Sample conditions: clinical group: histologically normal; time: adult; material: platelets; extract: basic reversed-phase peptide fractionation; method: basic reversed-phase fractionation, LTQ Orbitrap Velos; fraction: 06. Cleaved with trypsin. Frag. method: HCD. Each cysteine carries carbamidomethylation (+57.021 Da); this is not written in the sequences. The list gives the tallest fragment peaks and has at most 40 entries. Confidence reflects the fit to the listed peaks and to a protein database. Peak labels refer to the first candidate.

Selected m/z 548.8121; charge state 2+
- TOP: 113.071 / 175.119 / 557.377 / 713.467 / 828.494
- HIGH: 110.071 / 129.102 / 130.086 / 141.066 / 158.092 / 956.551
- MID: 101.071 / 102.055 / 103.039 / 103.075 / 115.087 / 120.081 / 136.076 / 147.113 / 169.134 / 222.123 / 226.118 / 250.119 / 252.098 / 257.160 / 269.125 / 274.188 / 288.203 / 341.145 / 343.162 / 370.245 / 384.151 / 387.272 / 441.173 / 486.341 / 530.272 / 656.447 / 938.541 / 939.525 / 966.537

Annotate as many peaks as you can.
101.071: immonium Q; 113.071: a(1); 141.066: b(1); 158.092: y(1)-NH3; 175.119: y(1); 252.098: b(2)-NH3; 257.160: y(2)-NH3; 269.125: b(2); 274.188: y(2); 343.162: int(DGVA); 370.245: y(3)-NH3; 384.151: b(3); 387.272: y(3); 441.173: b(4); 486.341: y(4); 557.377: y(5); 656.447: y(6); 713.467: y(7); 828.494: y(8); 938.541: y(9)-H2O; 939.525: y(9)-NH3; 956.551: y(9)

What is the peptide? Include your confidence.
[Carbamyl]-PQDGVAVLVR
Probability: 99%
Other candidates: none found

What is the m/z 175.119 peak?
That's y(1) at m/z 175.119, in other words the last residue (R), charge 1+.

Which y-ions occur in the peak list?
y1, y2, y3, y4, y5, y6, y7, y8 and y9.

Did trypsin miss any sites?
No missed sites.

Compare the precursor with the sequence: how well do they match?
With a calculated m/z of 548.8091, the error comes to +5.5 ppm.